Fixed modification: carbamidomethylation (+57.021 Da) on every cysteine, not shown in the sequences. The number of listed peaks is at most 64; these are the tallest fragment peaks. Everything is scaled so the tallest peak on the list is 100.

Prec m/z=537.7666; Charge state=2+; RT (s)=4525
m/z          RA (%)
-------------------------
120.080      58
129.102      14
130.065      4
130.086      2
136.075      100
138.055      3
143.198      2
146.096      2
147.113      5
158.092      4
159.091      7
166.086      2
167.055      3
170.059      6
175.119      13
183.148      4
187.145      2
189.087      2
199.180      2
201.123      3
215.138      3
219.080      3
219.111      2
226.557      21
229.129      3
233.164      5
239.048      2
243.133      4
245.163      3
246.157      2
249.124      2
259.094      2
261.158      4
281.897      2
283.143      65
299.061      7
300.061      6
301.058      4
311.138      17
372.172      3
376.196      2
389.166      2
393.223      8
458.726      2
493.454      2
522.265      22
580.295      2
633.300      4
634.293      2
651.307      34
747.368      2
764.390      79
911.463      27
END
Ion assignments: [(120.080, "imm. F"), (136.075, "imm. Y"), (158.092, "y1-17"), (175.119, "y1"), (215.138, "internal LE-28"), (219.111, "internal FA"), (229.129, "y2-17"), (233.164, "internal FL-28"), (243.133, "internal LE"), (246.157, "y2"), (259.094, "internal EE"), (261.158, "internal FL"), (283.143, "a2"), (311.138, "b2"), (372.172, "internal LEE"), (376.196, "y3-17"), (393.223, "y3"), (522.265, "y4"), (633.300, "y5-18"), (651.307, "y5"), (747.368, "y6-17"), (764.390, "y6"), (911.463, "y7")]
Assignment: YFLEEFAR
Estimated probability: 99%
Modifications: none; Formula: C52H71N11O14; Calculated mass: 1073.5182 Da; Error: +0.4 ppm; Share of listed intensity explained: 79%; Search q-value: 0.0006; Protein: Phenylalanine--tRNA ligase alpha subunit (pheS, A0ABX5QR74); Species: Fervidobacterium changbaicum; Measured neutral mass: 1073.519 Da; Residues the ladder does not order: none

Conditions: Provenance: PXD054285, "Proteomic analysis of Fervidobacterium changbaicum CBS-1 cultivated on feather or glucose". The biological material was derived from Fervidobacterium changbaicum. Experimental condition: strain: CBS-1; genome: CP026721. Enzymatic digestion was performed using trypsin. Analysis was carried out on Orbitrap Exploris 480.